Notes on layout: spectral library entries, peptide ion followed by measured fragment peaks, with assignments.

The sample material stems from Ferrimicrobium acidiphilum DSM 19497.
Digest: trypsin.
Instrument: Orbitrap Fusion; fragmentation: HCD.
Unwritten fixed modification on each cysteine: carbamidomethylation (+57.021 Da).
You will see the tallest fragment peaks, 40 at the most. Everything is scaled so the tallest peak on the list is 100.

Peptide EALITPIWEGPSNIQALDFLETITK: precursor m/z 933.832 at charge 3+
BEGIN PEAKS
- [1278.694,100.0] = y11
- [1150.636,97.3] = y10
- [966.516,89.7] = y8
- [1079.598,81.8] = y9
- [1137.102,77.5] = y20^2 13C
- [314.172,58.3] = b3
- [528.304,45.7] = b5
- [1136.600,45.4] = y20^2
- [510.293,43.1] = b5-H2O
- [1504.781,42.0] = b14-NH3
- [994.509,39.8]
- [874.476,38.3] = y16^2 13C
- [851.485,36.8] = y7
- [415.219,34.8]
- [1261.676,34.4] = y11-NH3
- [1187.119,33.2] = y21^2
- [591.337,32.6] = y5
- [526.268,30.4] = int(PIWE)
- [427.256,27.5] = b4
- [1053.578,26.5] = b9
- [1031.525,25.9] = y18^2
- [173.382,24.4]
- [1391.783,24.4] = y12
- [1095.542,24.3]
- [705.427,23.4]
- [462.297,22.8] = y4
- [873.979,22.4] = y16^2
- [201.087,22.1] = b2
- [1392.755,20.4]
- [704.424,20.3] = y6
- [790.393,20.1]
- [1122.554,19.7]
- [1746.943,19.4] = y16
- [1128.087,18.9] = y20-NH3^2
- [583.294,18.0]
- [1409.727,18.0]
- [1689.911,17.4] = y15
- [903.484,16.8]
- [1262.664,15.6]
- [215.138,14.9] = int(IT)
END PEAKS
Est. probability: 99%